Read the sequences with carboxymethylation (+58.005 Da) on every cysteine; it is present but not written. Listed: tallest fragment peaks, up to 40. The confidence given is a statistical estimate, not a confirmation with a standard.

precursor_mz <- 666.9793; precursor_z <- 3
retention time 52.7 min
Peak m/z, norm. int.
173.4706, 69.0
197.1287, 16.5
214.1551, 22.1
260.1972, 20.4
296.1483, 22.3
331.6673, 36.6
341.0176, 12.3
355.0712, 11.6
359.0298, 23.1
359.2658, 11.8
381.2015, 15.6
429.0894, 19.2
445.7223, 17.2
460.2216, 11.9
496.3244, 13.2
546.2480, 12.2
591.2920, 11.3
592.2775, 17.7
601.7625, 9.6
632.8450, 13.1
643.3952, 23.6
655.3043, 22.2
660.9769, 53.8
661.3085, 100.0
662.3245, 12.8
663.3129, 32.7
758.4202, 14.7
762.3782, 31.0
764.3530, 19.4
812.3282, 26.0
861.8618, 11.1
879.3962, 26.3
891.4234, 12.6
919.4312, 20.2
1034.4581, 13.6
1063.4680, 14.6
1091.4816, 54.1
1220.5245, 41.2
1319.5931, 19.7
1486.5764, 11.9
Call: QLTEHAVEGDCDFHVLK (0.99)
Modifications: only the fixed ones; Chemical formula: C86H131N23O30S; Calculated mass: 1997.9153 Da; Explained intensity: 80%; Measured neutral mass: 1997.916 Da
Ion assignments: 260.1972 y2+, 359.2658 y3+, 496.3244 y4+, 643.3952 y5+, 758.4202 y6+, 919.4312 y7+, 460.2216 y7++, 1034.4581 y8+, 1091.4816 y9+, 546.2480 y9++, 1220.5245 y10+, 1319.5931 y11+, 764.3530 y13++, 879.3962 y15++, 601.7625 y10-H2O++, 591.2920 b5-H2O+, 592.2775 b5-NH3+, 296.1483 b5-H2O++, 662.3245 b6-H2O+, 663.3129 b6-NH3+, 331.6673 b6-H2O++, 762.3782 b7-NH3+, 381.2015 b7-H2O++, 891.4234 b8-NH3+, 445.7223 b8-H2O++, 1063.4680 b10-NH3+, 1486.5764 b13-NH3+, 812.3282 b14-NH3++, 861.8618 b15-NH3++, 214.1551 a2+, 660.9769 p-H2O+++, 661.3085 p-NH3+++

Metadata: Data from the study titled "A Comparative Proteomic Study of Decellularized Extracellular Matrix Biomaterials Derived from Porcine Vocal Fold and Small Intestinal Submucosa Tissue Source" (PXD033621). Source organism: Sus scrofa. Sample details: material: vocal fold; treatment: native (not decellularized). The enzyme used for digestion was trypsin. What were the spectra measured on? Orbitrap Fusion.